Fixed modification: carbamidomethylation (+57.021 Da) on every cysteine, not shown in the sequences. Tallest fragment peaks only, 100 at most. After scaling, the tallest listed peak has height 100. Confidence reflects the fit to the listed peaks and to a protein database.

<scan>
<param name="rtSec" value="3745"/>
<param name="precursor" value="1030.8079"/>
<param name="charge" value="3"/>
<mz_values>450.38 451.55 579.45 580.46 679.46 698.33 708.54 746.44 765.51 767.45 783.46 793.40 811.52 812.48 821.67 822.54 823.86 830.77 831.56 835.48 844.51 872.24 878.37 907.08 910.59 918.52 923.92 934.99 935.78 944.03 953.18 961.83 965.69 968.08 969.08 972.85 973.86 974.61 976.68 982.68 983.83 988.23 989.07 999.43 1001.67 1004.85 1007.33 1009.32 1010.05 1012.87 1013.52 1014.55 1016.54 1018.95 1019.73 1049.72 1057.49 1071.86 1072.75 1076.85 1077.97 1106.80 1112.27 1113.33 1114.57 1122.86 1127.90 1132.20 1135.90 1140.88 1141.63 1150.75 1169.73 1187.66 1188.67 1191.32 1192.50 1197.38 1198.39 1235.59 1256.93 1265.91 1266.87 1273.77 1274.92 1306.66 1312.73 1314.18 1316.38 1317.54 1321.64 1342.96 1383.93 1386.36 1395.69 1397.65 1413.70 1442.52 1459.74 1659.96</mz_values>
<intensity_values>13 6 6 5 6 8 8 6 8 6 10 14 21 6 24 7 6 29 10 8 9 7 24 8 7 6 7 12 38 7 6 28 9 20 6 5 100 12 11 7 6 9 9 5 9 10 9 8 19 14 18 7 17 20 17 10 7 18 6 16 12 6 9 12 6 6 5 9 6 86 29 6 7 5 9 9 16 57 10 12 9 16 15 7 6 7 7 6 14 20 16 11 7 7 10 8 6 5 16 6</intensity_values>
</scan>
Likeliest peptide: ATN[+0.9840]GDTHLGGEDFDLCLSDHILEEFRK
Estimated probability: 75%
Lower-ranked matches: another sequence or form (prob. 25%)
Neutral mass: 3089.402 Da
Labelled peaks: {"450.38": "y3", "579.45": "y4", "698.33": "b7", "708.54": "y5", "811.52": "b8", "812.48": "b8 isotope", "821.67": "y6", "822.54": "y6 isotope", "830.77": "y13^2", "961.83": "y15^2", "973.86": "y25^3", "1071.86": "y8", "1072.75": "y8 isotope", "1112.27": "y18^2", "1135.90": "b21^2", "1140.88": "y19^2", "1141.63": "a12", "1192.50": "b22^2", "1197.38": "y20^2", "1256.93": "b23^2 or y21-H2O^2", "1265.91": "y21^2", "1273.77": "y10", "1274.92": "y10 isotope", "1316.38": "y22^2", "1413.70": "b14-H2O", "1459.74": "y25^2", "1659.96": "y13"}

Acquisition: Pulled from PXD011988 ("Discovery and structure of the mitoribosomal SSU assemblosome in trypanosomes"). Sample from Trypanosoma brucei brucei TREU927. Conditions of this sample: strain: TREU927; material: affinity-purified mitoribosomal small subunit assembly intermediate. Enzymatic digestion was performed using trypsin. Data were collected on LTQ Orbitrap Elite. Fragment m/z values are accurate only to about 0.5.